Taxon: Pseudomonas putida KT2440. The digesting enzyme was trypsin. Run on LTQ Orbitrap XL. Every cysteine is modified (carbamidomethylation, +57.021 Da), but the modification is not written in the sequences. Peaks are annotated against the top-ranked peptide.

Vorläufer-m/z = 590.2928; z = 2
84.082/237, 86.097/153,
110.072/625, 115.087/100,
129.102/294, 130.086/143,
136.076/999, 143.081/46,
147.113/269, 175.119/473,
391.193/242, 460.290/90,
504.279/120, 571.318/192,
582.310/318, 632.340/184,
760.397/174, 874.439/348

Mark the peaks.
175.12 = y1 +R, 391.19 = y3 +SE, 504.28 = y4 +L, 632.34 = y5 +Q, 760.40 = y6 +Q, 874.44 = y7 +N, 143.08 = b2 +AA, 115.09 = a2, 86.10 = imm. L/I, 136.08 = imm. Y

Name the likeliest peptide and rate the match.
AAYNQQLSER, confident, 99%